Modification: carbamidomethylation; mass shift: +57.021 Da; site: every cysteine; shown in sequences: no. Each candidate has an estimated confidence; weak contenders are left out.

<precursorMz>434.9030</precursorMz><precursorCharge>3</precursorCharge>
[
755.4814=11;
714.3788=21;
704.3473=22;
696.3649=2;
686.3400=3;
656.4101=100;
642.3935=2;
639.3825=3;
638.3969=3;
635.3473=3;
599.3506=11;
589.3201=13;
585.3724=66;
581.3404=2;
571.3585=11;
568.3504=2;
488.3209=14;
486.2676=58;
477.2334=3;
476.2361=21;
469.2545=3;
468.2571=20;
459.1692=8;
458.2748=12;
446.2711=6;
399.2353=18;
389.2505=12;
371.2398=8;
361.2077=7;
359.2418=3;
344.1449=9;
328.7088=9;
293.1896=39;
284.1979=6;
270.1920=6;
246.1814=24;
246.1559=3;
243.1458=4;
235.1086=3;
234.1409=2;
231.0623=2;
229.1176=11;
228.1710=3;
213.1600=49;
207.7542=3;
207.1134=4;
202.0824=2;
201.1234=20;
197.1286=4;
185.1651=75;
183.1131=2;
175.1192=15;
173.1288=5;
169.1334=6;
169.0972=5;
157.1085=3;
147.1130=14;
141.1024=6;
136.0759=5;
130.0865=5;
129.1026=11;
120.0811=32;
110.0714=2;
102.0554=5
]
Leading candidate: RLESLDIDDVK
ID confidence: secure
Modified residues: none
Elemental formula: C55H95N15O21
Calculated mass: 1301.6827 Da
Precursor error: +3.4 ppm
Intensity explained: 36%
Labelled peaks:
- E immonium, 102.0554
- y1-H2O+, 129.1026
- y1-NH3+, 130.0865
- y1+, 147.1130
- y2-H2O+, 228.1710
- y2+, 246.1814
- b2+, 270.1920
- DID internal, 344.1449
- y3+, 361.2077
- a3+, 371.2398
- b3+, 399.2353
- a4+, 458.2748
- DIDD internal, 459.1692
- b4-H2O+, 468.2571
- y4+, 476.2361
- b4+, 486.2676
- a5+, 571.3585
- b5-H2O+, 581.3404
- y5+, 589.3201
- b5+, 599.3506
- y6-H2O+, 686.3400
- b6-H2O+, 696.3649
- y6+, 704.3473
- b6+, 714.3788

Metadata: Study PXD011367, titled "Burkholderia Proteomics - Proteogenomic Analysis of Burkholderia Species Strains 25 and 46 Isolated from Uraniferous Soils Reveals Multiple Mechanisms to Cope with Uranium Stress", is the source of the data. The sample comes from Burkholderia sp. H5.7(2011). The digesting enzyme was trypsin. Source instrument: Q Exactive.